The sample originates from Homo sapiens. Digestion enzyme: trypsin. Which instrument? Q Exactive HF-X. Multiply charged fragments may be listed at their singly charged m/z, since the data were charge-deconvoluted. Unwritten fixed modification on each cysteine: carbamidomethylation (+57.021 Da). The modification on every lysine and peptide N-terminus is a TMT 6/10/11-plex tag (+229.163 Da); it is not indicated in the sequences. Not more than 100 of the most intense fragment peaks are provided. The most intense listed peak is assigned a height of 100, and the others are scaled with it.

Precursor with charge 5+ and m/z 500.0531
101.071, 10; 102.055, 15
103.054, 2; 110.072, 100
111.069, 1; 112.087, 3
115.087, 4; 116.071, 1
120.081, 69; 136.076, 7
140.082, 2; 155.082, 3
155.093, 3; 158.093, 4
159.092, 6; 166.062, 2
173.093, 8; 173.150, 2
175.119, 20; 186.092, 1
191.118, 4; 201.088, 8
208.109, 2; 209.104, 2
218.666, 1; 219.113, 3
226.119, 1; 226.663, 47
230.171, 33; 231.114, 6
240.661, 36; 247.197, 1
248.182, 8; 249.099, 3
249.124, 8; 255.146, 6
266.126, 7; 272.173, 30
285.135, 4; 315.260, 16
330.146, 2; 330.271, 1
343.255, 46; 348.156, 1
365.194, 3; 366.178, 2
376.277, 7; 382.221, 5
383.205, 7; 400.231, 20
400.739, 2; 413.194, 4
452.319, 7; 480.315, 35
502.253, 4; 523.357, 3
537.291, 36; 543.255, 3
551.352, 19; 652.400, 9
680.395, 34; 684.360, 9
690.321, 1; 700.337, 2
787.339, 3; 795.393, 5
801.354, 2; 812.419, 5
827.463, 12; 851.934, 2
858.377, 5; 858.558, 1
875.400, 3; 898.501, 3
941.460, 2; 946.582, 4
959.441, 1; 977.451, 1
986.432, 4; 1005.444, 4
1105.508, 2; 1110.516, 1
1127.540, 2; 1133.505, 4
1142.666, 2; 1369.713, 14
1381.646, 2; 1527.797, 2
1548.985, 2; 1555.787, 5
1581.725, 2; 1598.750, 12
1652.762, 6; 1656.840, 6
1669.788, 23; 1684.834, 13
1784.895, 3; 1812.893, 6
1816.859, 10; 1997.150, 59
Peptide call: LHAEFAAERDWEQFHQPR (high)
Modified residues: only the fixed ones; Chemical formula: C110[13C]4H163N32[15N]O31; Calculated mass: 2495.2297 Da; Precursor mass error: -0.2 ppm; Explained intensity: 77%; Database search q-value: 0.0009; Organism: Homo sapiens; Observed mass: 2495.229 Da
Fragment ions: 101.071 = imm Q | 102.055 = imm E | 110.072 = imm H | 112.087 = imm R-NH3 | 120.081 = imm F | 158.093 = y1-NH3 | 159.092 = imm W | 173.093 = int AE-CO | 175.119 = y1 | 191.118 = int FA-CO | 201.088 = int AE | 209.104 = int HA | 219.113 = int FA | 226.119 = int QP | 230.171 = intact tag | 240.661 = b2^2 | 255.146 = y2-NH3 | 266.126 = int HQ | 272.173 = y2 | 285.135 = int FH | 315.260 = a1 | 330.146 = int AEF-H2O | 343.255 = b1 | 348.156 = int AEF | 382.221 = y3-H2O | 383.205 = y3-NH3 | 400.231 = y3 | 413.194 = int QFH | 452.319 = a2 | 480.315 = b2 | 523.357 = a3 | 537.291 = y4 | 551.352 = b3 | 652.400 = a4 | 680.395 = b4 | 684.360 = y5 | 795.393 = y6-NH3 | 812.419 = y6 | 827.463 = b5 | 898.501 = b6 | 941.460 = y7 | 1110.516 = y8-NH3 | 1127.540 = y8 | 1369.713 = b10 | 1381.646 = y10-NH3 | 1527.797 = a11 | 1555.787 = b11 | 1581.725 = y12-NH3 | 1598.750 = y12 | 1652.762 = y13-NH3 | 1656.840 = a12 | 1669.788 = y13 | 1684.834 = b12 | 1784.895 = a13 | 1812.893 = b13 | 1816.859 = y14